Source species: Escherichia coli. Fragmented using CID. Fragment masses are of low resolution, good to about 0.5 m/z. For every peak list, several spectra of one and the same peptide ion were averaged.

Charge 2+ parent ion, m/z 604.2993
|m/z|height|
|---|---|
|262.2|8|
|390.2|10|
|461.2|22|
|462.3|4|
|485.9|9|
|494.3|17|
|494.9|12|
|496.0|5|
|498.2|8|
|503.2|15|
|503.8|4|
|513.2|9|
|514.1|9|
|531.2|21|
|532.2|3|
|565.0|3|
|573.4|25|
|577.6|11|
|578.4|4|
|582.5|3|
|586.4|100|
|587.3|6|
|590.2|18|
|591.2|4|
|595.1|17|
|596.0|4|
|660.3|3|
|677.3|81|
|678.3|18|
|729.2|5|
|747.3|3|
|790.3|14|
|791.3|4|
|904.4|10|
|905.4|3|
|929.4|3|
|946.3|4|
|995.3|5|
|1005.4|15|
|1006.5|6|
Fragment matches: 262.2 -> y2; 390.2 -> y3; 461.2 -> y4; 462.3 -> y4 13C; 494.3 -> y9-18^2+; 503.2 -> y9^2+ or a5; 513.2 -> b5-18; 531.2 -> b5; 532.2 -> b5 13C; 590.2 -> y5; 591.2 -> y5 13C; 595.1 -> prec-18^2+; 660.3 -> y6-17; 677.3 -> y6; 678.3 -> y6 13C; 729.2 -> b7-18; 747.3 -> b7; 790.3 -> y7; 791.3 -> y7 13C; 904.4 -> y8; 905.4 -> y8 13C; 929.4 -> b9-17; 946.3 -> b9; 1005.4 -> y9; 1006.5 -> y9 13C
Matches:
1) TTTNLSEAQSR - 99%
Modifications: none; Chemical formula: C47H82N16O21; Monoisotopic mass: 1206.5840 Da; Share of listed intensity explained: 60%; Protein match: Flagellin (fliC, P04949); Order not shown by the fragments: S10-R11